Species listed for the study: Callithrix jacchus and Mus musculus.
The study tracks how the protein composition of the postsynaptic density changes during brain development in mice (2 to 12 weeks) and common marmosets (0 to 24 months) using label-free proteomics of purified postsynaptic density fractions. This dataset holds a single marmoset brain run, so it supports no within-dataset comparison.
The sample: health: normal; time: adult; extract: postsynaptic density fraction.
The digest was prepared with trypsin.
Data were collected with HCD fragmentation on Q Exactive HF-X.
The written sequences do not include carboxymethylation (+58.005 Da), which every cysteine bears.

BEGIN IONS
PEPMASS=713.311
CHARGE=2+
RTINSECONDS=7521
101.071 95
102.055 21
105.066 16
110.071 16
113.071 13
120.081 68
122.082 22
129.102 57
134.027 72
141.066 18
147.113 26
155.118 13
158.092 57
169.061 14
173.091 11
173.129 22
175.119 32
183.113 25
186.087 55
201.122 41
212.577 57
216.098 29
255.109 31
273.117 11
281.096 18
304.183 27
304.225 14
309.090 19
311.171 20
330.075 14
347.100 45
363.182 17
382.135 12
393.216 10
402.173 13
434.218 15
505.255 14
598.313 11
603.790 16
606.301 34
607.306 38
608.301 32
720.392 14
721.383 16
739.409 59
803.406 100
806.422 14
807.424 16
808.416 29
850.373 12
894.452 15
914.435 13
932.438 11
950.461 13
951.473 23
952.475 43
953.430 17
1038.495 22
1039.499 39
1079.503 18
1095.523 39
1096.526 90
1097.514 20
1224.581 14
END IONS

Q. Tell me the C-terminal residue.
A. Lysine, written K.

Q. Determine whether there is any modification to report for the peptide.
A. Yes. Mods: oxidation on M10.

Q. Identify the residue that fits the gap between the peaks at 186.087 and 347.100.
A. The observed gap, 161.013, agrees with the residue mass of cysteine (C) with carboxymethylation, 161.015.

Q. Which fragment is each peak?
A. y7+ (803.406), imm(Q) (101.071), imm(F) (120.081), y7-CH4SO+ (739.409), y1-H2O+ (129.102), a2+ (158.092), b2+ (186.087), b3+ (347.100), y1+ (147.113), imm(E) (102.055), y9+ (1079.503), b2-NH3+ (169.061), b3-NH3+ (330.075), y8-H2O+ (914.435), y8+ (932.438), y3+ (393.216)

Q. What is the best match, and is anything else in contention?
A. NACFEPANQM[+15.9949]VK
ID confidence: 99%
Other contenders: none found

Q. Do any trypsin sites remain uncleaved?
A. None present.

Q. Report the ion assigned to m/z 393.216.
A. The ion at m/z 393.216 is y3+, corresponding to the last 3 residues (MVK), charge 1+.